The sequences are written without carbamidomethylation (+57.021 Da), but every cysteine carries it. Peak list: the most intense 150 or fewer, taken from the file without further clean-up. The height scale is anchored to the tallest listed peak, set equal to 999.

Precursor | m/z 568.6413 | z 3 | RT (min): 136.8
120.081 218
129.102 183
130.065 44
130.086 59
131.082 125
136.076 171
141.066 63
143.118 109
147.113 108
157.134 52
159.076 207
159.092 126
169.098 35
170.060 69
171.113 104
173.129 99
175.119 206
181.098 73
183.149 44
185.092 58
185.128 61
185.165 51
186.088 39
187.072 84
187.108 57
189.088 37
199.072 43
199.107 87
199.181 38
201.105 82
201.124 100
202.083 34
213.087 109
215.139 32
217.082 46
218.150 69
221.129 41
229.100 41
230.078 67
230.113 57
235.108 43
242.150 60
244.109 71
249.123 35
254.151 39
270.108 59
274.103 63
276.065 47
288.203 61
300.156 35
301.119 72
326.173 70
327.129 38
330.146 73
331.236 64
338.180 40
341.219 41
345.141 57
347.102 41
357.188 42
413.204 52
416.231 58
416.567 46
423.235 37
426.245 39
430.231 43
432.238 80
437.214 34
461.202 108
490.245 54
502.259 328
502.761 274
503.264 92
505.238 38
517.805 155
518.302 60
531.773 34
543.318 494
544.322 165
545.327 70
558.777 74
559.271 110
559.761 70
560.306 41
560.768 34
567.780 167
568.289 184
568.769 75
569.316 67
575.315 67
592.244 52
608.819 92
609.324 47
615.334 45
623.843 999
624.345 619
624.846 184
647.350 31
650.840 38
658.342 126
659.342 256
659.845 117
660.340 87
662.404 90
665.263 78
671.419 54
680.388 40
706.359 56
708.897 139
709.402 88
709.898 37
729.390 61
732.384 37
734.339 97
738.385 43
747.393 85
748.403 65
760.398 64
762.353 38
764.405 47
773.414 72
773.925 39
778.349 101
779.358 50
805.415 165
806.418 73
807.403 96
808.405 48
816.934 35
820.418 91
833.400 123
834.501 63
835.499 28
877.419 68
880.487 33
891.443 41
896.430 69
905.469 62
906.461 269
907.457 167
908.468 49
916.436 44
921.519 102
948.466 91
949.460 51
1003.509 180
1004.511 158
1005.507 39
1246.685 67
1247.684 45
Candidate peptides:
* ASEGIPDLSYKPSLAR (90%)
Mods: none
Monoisotopic mass: 1702.8890 Da
Precursor mass error: +7.7 ppm
Intensity explained: 34%
Bonds covered: 11 of 15
Precursor neutral mass: 1702.902 Da
Order not fixed by the main ion series: S9-Y10, P12-A15
Peaks accounted for: a2 (131.082), Imm-Y (136.076), b2-H2O (141.066), b2 (159.076), y1 (175.119), b3-H2O (270.108), int. SEG (274.103), int. EGI (300.156), int. IPD (326.173), b4-H2O (327.129), b4 (345.141), int. PDLS (413.204), y9^2 (517.805), y9^2 isotope (518.302), y5 (543.318), y5 isotope (544.322), y5 2nd isotope (545.327), y10^2 (575.315), y11-NH3^2 (615.334), y11^2 (623.843), y11^2 isotope (624.345), y11^2 2nd isotope (624.846), y6 (671.419), y12^2 (680.388), y13^2 (708.897), y13^2 isotope (709.402), y13^2 2nd isotope (709.898), y14-H2O^2 (764.405), y14^2 (773.414), y15^2 (816.934), y8 (921.519), y11 (1246.685), y11 isotope (1247.684)

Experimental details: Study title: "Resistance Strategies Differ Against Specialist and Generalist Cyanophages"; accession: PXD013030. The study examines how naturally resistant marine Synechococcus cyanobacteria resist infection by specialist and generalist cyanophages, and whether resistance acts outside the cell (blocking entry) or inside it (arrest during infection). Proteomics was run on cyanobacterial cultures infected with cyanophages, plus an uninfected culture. Sample conditions: organism: Synechococcus; treatment: cyanophage infection. Proteins were subjected to digestion with trypsin. Which instrument and fragmentation? Q Exactive and HCD.